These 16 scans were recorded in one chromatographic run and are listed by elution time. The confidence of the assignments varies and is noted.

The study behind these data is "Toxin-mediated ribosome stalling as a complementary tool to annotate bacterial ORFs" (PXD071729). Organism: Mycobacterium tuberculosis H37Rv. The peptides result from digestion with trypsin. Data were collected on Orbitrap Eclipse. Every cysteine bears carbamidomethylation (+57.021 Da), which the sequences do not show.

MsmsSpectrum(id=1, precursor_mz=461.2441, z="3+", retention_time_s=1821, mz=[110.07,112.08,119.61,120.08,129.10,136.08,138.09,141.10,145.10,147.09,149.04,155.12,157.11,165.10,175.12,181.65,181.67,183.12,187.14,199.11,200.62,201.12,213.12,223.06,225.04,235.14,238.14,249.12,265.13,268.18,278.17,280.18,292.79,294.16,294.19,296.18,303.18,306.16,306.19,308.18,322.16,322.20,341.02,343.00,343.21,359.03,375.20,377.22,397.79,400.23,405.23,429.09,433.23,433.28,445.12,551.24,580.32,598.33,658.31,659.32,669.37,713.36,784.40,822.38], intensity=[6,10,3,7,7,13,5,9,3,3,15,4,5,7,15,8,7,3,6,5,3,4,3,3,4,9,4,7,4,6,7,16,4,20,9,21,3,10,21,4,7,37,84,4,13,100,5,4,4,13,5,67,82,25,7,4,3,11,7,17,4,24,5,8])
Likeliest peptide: RPTATADAPTPGAR
Confidence in the match: strong, 90%
Other candidates: none found
PTMs: none
Formula: C57H96N20O20
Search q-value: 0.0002
Order taken from the database: R1-A6, P9-T10, G12-A13
Annotated peaks: [(157.11, "y1-H2O+"), (175.12, "y1+"), (200.62, "y4++"), (303.18, "y3+"), (400.23, "y4+"), (580.32, "b6-H2O+"), (598.33, "b6+"), (669.37, "y7+"), (713.36, "b7+"), (784.40, "b8+")]

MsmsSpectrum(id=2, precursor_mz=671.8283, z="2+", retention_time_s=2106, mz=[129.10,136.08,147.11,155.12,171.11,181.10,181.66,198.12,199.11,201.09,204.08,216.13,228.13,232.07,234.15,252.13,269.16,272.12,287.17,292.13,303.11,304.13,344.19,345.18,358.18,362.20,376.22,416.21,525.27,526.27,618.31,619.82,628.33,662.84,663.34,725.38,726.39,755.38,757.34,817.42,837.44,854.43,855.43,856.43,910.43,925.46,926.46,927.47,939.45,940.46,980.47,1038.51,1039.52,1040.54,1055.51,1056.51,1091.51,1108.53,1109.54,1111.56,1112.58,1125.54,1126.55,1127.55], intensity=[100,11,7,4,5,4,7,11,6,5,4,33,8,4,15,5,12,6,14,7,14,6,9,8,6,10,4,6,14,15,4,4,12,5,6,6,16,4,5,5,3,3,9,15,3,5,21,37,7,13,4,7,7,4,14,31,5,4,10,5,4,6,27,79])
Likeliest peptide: CAAIAVSEHGAEK
Confidence in the match: strong, 90%
Other candidates: none found
PTMs: only the fixed ones
Formula: C55H91N17O20S
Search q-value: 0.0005
Order taken from the database: C1-A2, S7-H9, G10-E12
Annotated peaks: [(129.10, "y1-H2O+"), (147.11, "y1+"), (204.08, "a2+"), (232.07, "b2+"), (303.11, "b3+"), (757.34, "y7+"), (856.43, "y8+"), (910.43, "y9-NH3+"), (927.47, "y9+"), (939.45, "b9+"), (1040.54, "y10+"), (1111.56, "y11+")]
Probably mixed in: SKAEAESLYQSK (2+, m/z 670.84): b2+ 216.13, y2+ 234.15, b3+ 287.17, y3+ 362.20, b4+ 416.21, y4+ 525.27, y6+ 725.38, y8+ 925.46, y10+ 1125.54

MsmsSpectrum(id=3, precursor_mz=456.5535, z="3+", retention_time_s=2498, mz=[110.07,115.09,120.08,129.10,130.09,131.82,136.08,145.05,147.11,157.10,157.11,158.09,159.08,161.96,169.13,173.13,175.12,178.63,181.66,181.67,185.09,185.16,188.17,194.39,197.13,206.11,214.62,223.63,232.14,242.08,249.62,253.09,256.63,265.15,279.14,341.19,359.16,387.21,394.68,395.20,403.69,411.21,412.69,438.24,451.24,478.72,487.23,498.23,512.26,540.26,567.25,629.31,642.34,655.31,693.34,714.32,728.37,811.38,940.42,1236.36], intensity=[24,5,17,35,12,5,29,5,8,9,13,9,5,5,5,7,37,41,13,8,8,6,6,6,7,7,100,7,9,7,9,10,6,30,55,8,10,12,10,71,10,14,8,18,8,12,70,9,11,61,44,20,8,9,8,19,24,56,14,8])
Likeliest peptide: RRDEPFGDYGR
Confidence in the match: very strong, 99%
Other candidates: none found
PTMs: none
Formula: C58H86N20O19
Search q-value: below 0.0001
Order taken from the database: G7-D8
Annotated peaks: [(120.08, "F immonium"), (136.08, "Y immonium"), (157.11, "b2++"), (158.09, "y1-NH3+"), (175.12, "y1+"), (206.11, "b3-NH3++"), (214.62, "b3++"), (232.14, "y2+"), (279.14, "b4++"), (395.20, "y3+"), (411.21, "b3-NH3+"), (478.72, "b8-NH3++"), (487.23, "b8++"), (498.23, "int(RDEP)"), (540.26, "b4-NH3+"), (567.25, "y5+"), (714.32, "y6+"), (811.38, "y7+"), (940.42, "y8+")]

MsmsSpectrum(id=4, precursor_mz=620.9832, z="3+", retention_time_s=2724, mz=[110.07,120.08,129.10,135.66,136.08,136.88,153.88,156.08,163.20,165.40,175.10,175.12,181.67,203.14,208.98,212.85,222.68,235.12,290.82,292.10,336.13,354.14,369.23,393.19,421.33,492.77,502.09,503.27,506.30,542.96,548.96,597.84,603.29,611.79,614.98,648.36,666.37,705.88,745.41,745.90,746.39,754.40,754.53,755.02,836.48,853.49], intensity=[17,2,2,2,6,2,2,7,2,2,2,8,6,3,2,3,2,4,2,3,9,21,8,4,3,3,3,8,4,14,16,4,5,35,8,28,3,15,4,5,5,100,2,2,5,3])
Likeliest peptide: TDHPDTGNGIGLTGRPPR
Confidence in the match: strong, 90%
Other candidates: none found
PTMs: none
Formula: C77H125N27O27
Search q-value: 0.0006
Order taken from the database: T1-D2, G7-R15
Annotated peaks: [(110.07, "H immonium"), (175.12, "y1+"), (235.12, "int(HP)"), (336.13, "b3-H2O+"), (354.14, "b3+"), (369.23, "y3+"), (503.27, "y15+++"), (548.96, "y16+++"), (597.84, "y12++"), (614.98, "p-H2O+++"), (648.36, "y13++"), (666.37, "y6-NH3+"), (705.88, "y14++"), (745.41, "y15-H2O++"), (745.90, "y15-NH3++"), (746.39, "y15-NH3++ isotope"), (754.40, "y15++"), (836.48, "y8-NH3+")]

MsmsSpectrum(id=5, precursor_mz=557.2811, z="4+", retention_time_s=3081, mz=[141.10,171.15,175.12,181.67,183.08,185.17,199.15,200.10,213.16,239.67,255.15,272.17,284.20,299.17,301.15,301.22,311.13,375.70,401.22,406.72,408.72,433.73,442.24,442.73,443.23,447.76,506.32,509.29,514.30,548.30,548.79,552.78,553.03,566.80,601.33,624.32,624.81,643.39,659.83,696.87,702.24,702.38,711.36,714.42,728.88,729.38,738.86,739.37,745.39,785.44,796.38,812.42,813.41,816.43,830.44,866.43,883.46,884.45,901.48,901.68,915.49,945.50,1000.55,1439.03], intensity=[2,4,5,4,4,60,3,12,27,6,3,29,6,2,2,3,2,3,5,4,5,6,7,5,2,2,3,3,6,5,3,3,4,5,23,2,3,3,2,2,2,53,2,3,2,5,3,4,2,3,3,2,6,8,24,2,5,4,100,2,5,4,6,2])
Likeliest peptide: IRVHEDGTADDRLPNQSFR
Confidence in the match: strong, 90%
Other candidates: none found
PTMs: none
Formula: C93H148N32O32
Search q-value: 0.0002
Order taken from the database: I1-H4, G7-T8, R12-F18
Annotated peaks: [(175.12, "y1+"), (375.70, "b6++"), (506.32, "b4+"), (509.29, "y8++"), (552.78, "p-H2O++++"), (553.03, "p-NH3++++"), (566.80, "y9++"), (624.32, "y10++"), (659.83, "y11++"), (738.86, "y13++"), (796.38, "y14++"), (1000.55, "y8-NH3+")]

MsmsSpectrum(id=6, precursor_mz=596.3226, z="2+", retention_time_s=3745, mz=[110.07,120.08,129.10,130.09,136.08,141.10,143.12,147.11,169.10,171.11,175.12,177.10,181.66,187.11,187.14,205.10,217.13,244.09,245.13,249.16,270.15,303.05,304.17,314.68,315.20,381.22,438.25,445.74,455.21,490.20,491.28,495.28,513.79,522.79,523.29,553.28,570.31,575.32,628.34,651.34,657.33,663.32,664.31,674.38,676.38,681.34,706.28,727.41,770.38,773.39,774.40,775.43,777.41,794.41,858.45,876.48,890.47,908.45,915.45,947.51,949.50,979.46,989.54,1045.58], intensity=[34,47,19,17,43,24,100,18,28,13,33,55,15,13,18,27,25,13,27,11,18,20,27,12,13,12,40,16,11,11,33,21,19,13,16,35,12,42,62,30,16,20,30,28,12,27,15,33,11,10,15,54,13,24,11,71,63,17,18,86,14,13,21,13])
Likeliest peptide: FPATTVTEVAR
Confidence in the match: very strong, 99%
Other candidates: none found
PTMs: none
Formula: C53H86N14O17
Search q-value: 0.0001
Order taken from the database: T7-A10
Annotated peaks: [(120.08, "F immonium"), (175.12, "y1+"), (217.13, "a2+"), (245.13, "b2+"), (270.15, "int(PAT)"), (513.79, "y10-H2O++"), (522.79, "y10++"), (523.29, "y10++ isotope"), (575.32, "y5+"), (674.38, "y6+"), (775.43, "y7+"), (876.48, "y8+"), (947.51, "y9+")]
Probably mixed in: GLM[Oxidation]TTIHAYTQDQNLQDGPHK (4+, m/z 596.79): y1+ 147.11, b2+ 171.11, y3+ 381.22, y4+ 438.25, y5+ 553.28, y7+ 794.41, y8+ 908.45

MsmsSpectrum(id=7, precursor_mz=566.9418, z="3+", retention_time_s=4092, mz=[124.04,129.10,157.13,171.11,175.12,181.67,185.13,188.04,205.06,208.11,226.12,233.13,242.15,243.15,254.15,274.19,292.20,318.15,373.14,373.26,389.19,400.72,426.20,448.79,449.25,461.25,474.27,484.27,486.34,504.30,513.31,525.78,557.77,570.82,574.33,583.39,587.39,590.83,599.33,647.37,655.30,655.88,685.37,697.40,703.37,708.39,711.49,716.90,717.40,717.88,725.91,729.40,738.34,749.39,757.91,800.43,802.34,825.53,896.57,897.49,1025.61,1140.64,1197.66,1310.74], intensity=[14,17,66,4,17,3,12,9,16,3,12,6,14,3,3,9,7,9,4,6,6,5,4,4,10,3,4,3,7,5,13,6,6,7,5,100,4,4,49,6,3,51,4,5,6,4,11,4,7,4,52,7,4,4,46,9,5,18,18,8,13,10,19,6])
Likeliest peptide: M[Oxidation]LWHAM[Oxidation]PPELNTAR
Confidence in the match: strong, 90%
Other candidates: none found
PTMs: oxidation on M1 and oxidation on M6
Formula: C74H115N21O21S2
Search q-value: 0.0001
Order taken from the database: M1-A5, N11-A13
Annotated peaks: [(175.12, "y1+"), (233.13, "a2+"), (400.72, "y7++"), (449.25, "y8++"), (461.25, "y4+"), (574.33, "y5+"), (655.30, "b5+"), (685.37, "y6-H2O+"), (703.37, "y6+"), (738.34, "b6-CH4SO+"), (800.43, "y7+"), (802.34, "b6+"), (897.49, "y8+")]
Probably mixed in: ALGM[Oxidation]LGDEANKPLVVR (3+, m/z 566.98): b2+ 185.13, b3+ 242.15, y2+ 274.19, y3+ 373.26, b4+ 389.19, y4+ 486.34, y5+ 583.39, y6+ 711.49, y7+ 825.53, y8+ 896.57, y9+ 1025.61, y10+ 1140.64, y11+ 1197.66, y12+ 1310.74

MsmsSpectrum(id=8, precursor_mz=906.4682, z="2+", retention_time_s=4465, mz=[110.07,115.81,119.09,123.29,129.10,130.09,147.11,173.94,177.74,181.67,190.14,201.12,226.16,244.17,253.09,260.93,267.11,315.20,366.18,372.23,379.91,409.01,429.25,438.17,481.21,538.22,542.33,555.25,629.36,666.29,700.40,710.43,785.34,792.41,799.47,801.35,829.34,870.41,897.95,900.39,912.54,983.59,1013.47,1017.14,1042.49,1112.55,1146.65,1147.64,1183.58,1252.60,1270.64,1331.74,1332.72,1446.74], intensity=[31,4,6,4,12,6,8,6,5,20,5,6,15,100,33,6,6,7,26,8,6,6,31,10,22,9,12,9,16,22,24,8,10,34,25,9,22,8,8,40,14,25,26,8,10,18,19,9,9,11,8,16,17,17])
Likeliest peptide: VEHDGQYAIVASLGGAPK
Confidence in the match: very strong, 99%
Other candidates: none found
PTMs: none
Formula: C80H126N22O26
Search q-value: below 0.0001
Order taken from the database: V1-E2
Annotated peaks: [(110.07, "H immonium"), (129.10, "y1-H2O+"), (130.09, "y1-NH3+"), (147.11, "y1+"), (201.12, "a2+"), (226.16, "y2-H2O+"), (244.17, "y2+"), (253.09, "int(HD)"), (267.11, "int(EH)"), (315.20, "y3+"), (366.18, "b3+"), (372.23, "y4+"), (429.25, "y5+"), (438.17, "int(HDGQ)"), (481.21, "b4+"), (538.22, "b5+"), (542.33, "y6+"), (629.36, "y7+"), (666.29, "b6+"), (700.40, "y8+"), (792.41, "y16++"), (799.47, "y9+"), (829.34, "b7+"), (897.95, "p-NH3++"), (900.39, "b8+"), (912.54, "y10+"), (983.59, "y11+"), (1013.47, "b9+"), (1112.55, "b10+"), (1146.65, "y12+"), (1183.58, "b11+"), (1252.60, "b12-H2O+"), (1331.74, "y14+"), (1446.74, "y15+")]

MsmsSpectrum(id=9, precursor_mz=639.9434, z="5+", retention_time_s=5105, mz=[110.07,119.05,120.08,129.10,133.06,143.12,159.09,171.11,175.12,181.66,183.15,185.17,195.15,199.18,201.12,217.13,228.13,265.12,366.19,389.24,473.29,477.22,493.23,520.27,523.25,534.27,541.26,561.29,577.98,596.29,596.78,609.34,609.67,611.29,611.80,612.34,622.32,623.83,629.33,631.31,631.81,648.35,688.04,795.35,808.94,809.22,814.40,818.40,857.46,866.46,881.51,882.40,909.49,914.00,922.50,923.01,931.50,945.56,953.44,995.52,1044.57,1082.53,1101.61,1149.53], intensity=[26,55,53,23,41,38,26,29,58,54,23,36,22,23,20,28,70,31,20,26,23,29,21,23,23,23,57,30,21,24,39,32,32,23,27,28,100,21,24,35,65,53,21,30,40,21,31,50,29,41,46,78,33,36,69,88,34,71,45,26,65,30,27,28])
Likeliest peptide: VQAITRPDGKPIEHTSIPFLISM[Oxidation]QGTSQK
Confidence in the match: weak, 60%
Other candidates: none found
Annotated peaks: [(110.07, "H immonium"), (120.08, "F immonium"), (129.10, "y1-H2O+"), (228.13, "b2+"), (520.27, "y5+"), (631.31, "y6-NH3+"), (818.40, "y8-CH4SO+"), (857.46, "b16-NH3++"), (882.40, "y8+"), (914.00, "b17-NH3++"), (922.50, "b17++"), (923.01, "b17++ isotope"), (1044.57, "b19++")]

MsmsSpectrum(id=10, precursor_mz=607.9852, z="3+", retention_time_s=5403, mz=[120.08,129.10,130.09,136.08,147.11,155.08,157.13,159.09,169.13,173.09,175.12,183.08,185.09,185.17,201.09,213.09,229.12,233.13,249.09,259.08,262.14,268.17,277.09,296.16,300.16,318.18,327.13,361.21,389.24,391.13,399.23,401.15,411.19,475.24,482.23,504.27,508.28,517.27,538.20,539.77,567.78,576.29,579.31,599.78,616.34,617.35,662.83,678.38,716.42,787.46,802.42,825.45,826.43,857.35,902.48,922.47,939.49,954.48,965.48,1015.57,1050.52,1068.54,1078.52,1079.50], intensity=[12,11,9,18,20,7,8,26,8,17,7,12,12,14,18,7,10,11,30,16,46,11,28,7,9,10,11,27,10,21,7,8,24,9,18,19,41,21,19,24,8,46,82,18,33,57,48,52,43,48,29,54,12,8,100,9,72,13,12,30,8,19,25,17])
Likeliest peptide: VIWVPGNHELWTTNR
Confidence in the match: weak, 60%
Other candidates: none found
Annotated peaks: [(159.09, "W immonium"), (175.12, "y1+"), (185.17, "a2+"), (475.24, "y12+++"), (662.83, "y11++")]
Probably mixed in: EAIDAVLDLEK (2+, m/z 608.33): y1+ 147.11, b2+ 201.09, y3+ 389.24, y4+ 504.27, y5+ 617.35, y6+ 716.42, y7+ 787.46, y8+ 902.48, y9+ 1015.57

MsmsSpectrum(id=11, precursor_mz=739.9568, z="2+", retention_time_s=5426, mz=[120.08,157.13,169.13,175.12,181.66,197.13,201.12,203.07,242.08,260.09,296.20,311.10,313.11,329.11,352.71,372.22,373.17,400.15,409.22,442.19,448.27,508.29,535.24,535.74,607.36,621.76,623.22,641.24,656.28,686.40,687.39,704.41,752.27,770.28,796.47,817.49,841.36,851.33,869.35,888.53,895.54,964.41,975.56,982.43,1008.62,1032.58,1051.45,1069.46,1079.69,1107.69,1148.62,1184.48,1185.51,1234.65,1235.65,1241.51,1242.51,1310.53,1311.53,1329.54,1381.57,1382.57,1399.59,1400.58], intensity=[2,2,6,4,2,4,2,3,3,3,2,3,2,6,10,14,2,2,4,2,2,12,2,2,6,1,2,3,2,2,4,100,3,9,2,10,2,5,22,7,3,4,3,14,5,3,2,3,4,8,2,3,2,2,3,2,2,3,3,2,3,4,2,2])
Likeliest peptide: RADLVIGAVLVPGAK
Confidence in the match: strong, 90%
Other candidates: none found
PTMs: none
Formula: C67H119N19O18
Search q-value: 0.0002
Order taken from the database: R1-A8, P12-K15
Annotated peaks: [(201.12, "y2-NH3+"), (372.22, "y4+"), (448.27, "b9++"), (796.47, "b8+"), (895.54, "b9+"), (1008.62, "b10+"), (1079.69, "a11+"), (1107.69, "b11+")]
Probably mixed in: EVDHCEVISDGSAIPVVSFR (3+, m/z 739.36): y1+ 175.12, y3+ 409.22, y4+ 508.29, y5+ 607.36, b5+ 641.24, y6+ 704.41, b6+ 770.28, y7+ 817.49, b7+ 869.35, y8+ 888.53, y9+ 975.56, b8+ 982.43, b9+ 1069.46, b10+ 1184.48, y12+ 1234.65, b11+ 1241.51, b13+ 1399.59

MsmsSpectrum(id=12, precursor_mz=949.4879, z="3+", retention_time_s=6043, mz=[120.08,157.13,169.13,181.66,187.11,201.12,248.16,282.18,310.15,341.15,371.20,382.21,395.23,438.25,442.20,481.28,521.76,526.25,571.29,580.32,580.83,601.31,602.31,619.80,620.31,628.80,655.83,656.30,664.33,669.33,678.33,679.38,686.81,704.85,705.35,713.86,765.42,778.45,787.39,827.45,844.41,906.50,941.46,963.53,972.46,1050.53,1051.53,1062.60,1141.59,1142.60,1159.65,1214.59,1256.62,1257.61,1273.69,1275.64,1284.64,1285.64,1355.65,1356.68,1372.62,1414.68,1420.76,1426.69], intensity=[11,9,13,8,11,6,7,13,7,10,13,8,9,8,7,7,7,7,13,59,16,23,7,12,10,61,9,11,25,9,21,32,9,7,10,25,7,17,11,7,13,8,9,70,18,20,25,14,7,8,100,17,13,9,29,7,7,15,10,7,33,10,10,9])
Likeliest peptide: ATHKYPNETVDVAFNPVGQVVGQFTK
Confidence in the match: very strong, 99%
Other candidates: none found
PTMs: none
Formula: C129H196N34O39
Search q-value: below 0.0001
Order taken from the database: A1-H3, P6-E8, V21-Q23, T25-K26
Annotated peaks: [(120.08, "F immonium"), (201.12, "int(TV)"), (248.16, "y2+"), (310.15, "b3+"), (341.15, "int(PNE)"), (395.23, "y3+"), (438.25, "b4+"), (481.28, "int(PVGQV)"), (521.76, "b9++"), (571.29, "b10++"), (580.32, "y11++"), (601.31, "b5+"), (619.80, "b11-H2O++"), (628.80, "b11++"), (669.33, "b12-H2O++"), (678.33, "b12++"), (679.38, "y6+"), (704.85, "b13-H2O++"), (705.35, "b13-NH3++"), (713.86, "b13++"), (778.45, "y7+"), (787.39, "b14++"), (844.41, "b15++"), (906.50, "y8+"), (941.46, "b8+"), (963.53, "y9+"), (1062.60, "y10+"), (1142.60, "y11-NH3+"), (1159.65, "y11+"), (1273.69, "y12+"), (1355.65, "b12+"), (1420.76, "y13+"), (1426.69, "b13+")]

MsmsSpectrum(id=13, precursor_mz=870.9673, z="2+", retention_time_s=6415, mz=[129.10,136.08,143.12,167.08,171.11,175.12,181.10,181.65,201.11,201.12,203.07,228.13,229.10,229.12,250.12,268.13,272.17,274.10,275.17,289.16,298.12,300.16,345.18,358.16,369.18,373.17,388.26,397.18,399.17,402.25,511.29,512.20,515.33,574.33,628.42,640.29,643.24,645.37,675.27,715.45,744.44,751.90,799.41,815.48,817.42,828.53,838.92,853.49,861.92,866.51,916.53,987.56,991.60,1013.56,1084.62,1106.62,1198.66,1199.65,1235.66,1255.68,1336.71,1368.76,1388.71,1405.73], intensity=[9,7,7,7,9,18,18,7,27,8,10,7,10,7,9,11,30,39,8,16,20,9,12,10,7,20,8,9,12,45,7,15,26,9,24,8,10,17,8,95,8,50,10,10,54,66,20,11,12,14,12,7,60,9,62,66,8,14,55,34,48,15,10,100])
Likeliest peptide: SDAVLGNPATAVAWLAGK
Confidence in the match: very strong, 99%
Other candidates: none found
PTMs: none
Formula: C78H125N21O24
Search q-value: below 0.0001
Order taken from the database: S1-D2, A16-K18
Annotated peaks: [(129.10, "y1-H2O+"), (203.07, "b2+"), (274.10, "b3+"), (275.17, "y3+"), (345.18, "a4+"), (373.17, "b4+"), (388.26, "y4+"), (574.33, "y5+"), (640.29, "b7-NH3+"), (645.37, "y6+"), (744.44, "y7+"), (815.48, "y8+"), (916.53, "y9+"), (987.56, "y10+"), (1084.62, "y11+"), (1198.66, "y12+"), (1255.68, "y13+"), (1368.76, "y14+")]
Probably mixed in: M[Oxidation]PCTEDYLSLILNR (2+, m/z 870.92): y1+ 175.12, y2+ 289.16, y3+ 402.25, y4+ 515.33, y5+ 628.42, y6+ 715.45, y7+ 828.53, y8+ 991.60, y9+ 1106.62, y10+ 1235.66, y11+ 1336.71

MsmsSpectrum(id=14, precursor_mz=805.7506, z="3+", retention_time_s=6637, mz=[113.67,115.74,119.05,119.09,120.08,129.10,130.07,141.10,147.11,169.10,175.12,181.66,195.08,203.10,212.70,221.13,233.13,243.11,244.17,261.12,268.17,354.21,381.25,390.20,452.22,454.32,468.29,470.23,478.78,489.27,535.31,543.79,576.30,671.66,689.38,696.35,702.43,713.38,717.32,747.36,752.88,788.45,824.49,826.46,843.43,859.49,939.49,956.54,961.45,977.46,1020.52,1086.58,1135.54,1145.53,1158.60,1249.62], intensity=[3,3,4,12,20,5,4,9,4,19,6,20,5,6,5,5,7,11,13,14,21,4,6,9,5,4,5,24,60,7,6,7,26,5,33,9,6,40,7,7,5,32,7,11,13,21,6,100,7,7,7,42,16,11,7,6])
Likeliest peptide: NQPLGWYTQGLAPYLPGLSDPK
Confidence in the match: strong, 90%
Other candidates: none found
PTMs: none
Formula: C113H167N27O32
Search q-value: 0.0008
Order taken from the database: N1-Q2, P3-W6, Y7-G10, L11-A12, P13-Y14, P16-D20
Annotated peaks: [(129.10, "y1-H2O+"), (147.11, "y1+"), (243.11, "b2+"), (244.17, "y2+"), (543.79, "y10++"), (696.35, "b6+"), (713.38, "y7+"), (826.46, "y8+"), (1086.58, "y10+"), (1145.53, "b10+")]

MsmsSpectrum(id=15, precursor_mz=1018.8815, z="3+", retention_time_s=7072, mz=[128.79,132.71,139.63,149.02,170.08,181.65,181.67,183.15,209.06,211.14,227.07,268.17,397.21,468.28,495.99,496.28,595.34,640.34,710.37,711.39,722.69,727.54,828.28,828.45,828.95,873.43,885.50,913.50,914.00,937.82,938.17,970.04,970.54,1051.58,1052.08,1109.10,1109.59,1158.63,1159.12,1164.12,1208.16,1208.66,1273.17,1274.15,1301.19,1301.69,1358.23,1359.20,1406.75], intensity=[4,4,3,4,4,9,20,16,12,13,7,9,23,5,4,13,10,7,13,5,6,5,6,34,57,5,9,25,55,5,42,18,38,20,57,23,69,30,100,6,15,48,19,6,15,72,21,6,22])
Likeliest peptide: SGVPLGEVVDYLGIPASARPVVESVFSGPR
Confidence in the match: strong, 90%
Other candidates: none found
PTMs: none
Formula: C138H220N36O42
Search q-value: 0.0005
Order taken from the database: S1-L5, G6-E7, G13-I14, P15-R30
Annotated peaks: [(640.34, "b7+"), (828.45, "y16++"), (828.95, "y16++ isotope"), (913.50, "y18++"), (970.04, "y19++"), (970.54, "y19++ isotope"), (1051.58, "y20++"), (1109.10, "y21++"), (1158.63, "y22++"), (1208.16, "y23++"), (1301.19, "y25++")]

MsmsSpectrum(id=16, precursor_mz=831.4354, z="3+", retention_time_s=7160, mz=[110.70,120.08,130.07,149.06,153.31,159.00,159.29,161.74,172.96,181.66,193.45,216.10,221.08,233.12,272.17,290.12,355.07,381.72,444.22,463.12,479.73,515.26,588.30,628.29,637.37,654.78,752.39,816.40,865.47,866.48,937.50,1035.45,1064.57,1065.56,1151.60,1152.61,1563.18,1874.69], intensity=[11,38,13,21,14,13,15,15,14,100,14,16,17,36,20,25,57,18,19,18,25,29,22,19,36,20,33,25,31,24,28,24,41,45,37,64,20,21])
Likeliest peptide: AAM[Oxidation]LGGDLAAAAAAGLSGAALDTFTLR
Confidence in the match: strong, 90%
Other candidates: none found
PTMs: oxidation on M3
Formula: C107H178N30O36S
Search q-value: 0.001
Order taken from the database: A1-M3, L4-A9, A10-L16, G18-A20, T23-R27
Annotated peaks: [(120.08, "F immonium"), (216.10, "int(SGA)"), (290.12, "b3+"), (637.37, "y5+"), (752.39, "y6+"), (816.40, "b9+"), (865.47, "y7+"), (1064.57, "y10+"), (1151.60, "y11+")]